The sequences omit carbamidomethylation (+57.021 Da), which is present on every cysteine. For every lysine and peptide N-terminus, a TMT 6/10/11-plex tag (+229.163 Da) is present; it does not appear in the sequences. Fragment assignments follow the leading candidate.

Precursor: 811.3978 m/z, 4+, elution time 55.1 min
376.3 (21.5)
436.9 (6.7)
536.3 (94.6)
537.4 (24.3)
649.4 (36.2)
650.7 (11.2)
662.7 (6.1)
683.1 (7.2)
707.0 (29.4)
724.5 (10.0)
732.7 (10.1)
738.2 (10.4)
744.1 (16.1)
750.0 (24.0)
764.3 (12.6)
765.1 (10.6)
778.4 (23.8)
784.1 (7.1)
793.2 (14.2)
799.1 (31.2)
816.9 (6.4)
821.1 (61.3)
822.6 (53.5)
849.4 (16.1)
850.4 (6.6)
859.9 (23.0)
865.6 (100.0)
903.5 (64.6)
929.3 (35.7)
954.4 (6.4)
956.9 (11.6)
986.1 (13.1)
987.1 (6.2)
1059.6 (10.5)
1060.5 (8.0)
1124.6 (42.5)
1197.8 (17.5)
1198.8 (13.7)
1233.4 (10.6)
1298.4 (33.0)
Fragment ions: 376.3: y1 | 436.9: b7++ | 536.3: y2 | 537.4: y2 isotope | 649.4: y3 | 764.3: b13++ | 778.4: y4 | 821.1: b14++ | 849.4: y5 | 850.4: y5 isotope | 929.3: b16++ | 986.1: b17++ | 1059.6: b18++ | 1197.8: b20++ | 1233.4: b21++
First choice: TSAAQAIHPGCGFLSENM(ox)EFAELCK 90%
Precursor error: +0.3 ppm
Share of listed intensity explained: 41%
Bond coverage: 11 of 24
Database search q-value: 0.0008
Protein match: Methylcrotonoyl-CoA carboxylase subunit alpha, mitochondrial (MCCC1, Q96RQ3)
Taxon: Homo sapiens
Observed mass: 3241.562 Da

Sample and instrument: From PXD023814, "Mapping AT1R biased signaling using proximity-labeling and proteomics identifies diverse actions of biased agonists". The sample was prepared from Homo sapiens. Sample conditions: material: cells (streptavidin-enriched proximity-labeled proteins); genotype: doxycycline-inducible AT1R-APEX overexpression; extract: biotin-streptavidin enrichment; method: TMT multiplexed labeling, Orbitrap. Protease used: trypsin. Fragment ions were generated by CID. Low-resolution MS/MS; allow 0.5 m/z on fragment masses.